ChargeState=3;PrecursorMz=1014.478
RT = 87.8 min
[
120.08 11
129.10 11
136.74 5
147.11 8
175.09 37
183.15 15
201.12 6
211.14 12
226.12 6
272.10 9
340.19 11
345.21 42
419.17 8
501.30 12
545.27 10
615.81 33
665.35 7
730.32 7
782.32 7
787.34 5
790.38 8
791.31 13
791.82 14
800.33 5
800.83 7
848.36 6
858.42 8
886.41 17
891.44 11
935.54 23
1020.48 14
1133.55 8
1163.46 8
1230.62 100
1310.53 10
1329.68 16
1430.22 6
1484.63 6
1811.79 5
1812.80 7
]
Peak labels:
ion	m/z
y1	147.11
y3	345.21
y5	501.30
y9	891.44
y10	1020.48
y12	1230.62
y12^2+	615.81
y13	1329.68
y13^2+	665.35
b11	1163.46
b12	1310.53
b14^2+	800.33
b16	1811.79
y1-H2O	129.10
b2-H2O	226.12
b14-H2O^2+	791.31
int. PL-CO	183.15
int. SI	201.12
int. PL	211.14
int. PLE	340.19
immonium F	120.08
b14-H2O^2+ isotope	791.82
b14^2+ isotope	800.83
b16 isotope	1812.80
Possible sequences:
* DKSETTGADEEFW(+15.99)SIVPLETSSDGVPTK: 40%
Observed mass: 3040.412 Da

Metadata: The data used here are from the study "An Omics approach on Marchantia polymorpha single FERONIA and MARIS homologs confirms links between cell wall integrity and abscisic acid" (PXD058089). Sample from Marchantia polymorpha. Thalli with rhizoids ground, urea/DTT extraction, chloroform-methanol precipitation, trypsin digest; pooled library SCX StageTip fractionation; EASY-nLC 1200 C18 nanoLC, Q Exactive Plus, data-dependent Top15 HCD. Conditions of this sample: run type: fraction series; material: thallus with rhizoids; pooled conditions: Tak-1, Tak-2, Mpfer-1, Mpmri-1; extract: strong cation exchange fractionation; fraction: SCX fraction 5. Proteolytic enzyme: trypsin. MS instrument: Q Exactive Plus | fragmentation: HCD.